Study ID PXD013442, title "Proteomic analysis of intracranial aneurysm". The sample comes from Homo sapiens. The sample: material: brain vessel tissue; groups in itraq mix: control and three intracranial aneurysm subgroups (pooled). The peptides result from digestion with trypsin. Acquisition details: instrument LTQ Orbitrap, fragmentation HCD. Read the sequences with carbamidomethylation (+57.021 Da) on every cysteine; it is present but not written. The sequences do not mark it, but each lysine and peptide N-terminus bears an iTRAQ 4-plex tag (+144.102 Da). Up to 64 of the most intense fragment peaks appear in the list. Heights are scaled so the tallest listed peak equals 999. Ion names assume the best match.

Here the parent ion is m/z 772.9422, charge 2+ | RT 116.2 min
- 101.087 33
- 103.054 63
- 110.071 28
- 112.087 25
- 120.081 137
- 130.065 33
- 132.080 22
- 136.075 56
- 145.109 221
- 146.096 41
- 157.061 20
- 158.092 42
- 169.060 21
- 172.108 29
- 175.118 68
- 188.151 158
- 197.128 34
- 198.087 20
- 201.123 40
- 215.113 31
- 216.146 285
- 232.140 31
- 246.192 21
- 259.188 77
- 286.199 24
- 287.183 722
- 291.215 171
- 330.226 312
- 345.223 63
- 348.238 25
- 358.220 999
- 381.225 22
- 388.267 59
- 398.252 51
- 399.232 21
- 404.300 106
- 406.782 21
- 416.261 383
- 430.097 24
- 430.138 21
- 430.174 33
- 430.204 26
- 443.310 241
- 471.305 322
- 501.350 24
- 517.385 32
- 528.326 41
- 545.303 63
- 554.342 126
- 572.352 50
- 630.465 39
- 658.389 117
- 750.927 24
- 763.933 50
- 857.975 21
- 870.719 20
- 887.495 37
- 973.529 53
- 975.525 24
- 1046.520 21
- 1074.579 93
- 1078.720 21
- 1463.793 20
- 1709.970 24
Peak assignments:
imm. R-NH3: 112.087
intact tag: 145.109
y1-NH3+: 158.092
y1+: 175.118
a1+: 188.151
y2-NH3+: 215.113
b1+: 216.146
y2+: 232.140
a2+: 259.188
b2+: 287.183
a3+: 330.226
y3+: 345.223
b3+: 358.220
y4-H2O+: 398.252
y4-NH3+: 399.232
y4+: 416.261
a4+: 443.310
b4+: 471.305
y5+: 545.303
b5-H2O+: 554.342
b5+: 572.352
y6+: 658.389
p-H2O++: 763.933
b8+: 887.495
y9+: 973.529
y10+: 1074.579
Peptide call: AAAITSDILEALGR - high, 99%
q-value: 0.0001
Protein match: Periostin (POSTN, Q15063)
Measured neutral mass: 1543.870 Da
Stretches of unproven order: S6-I8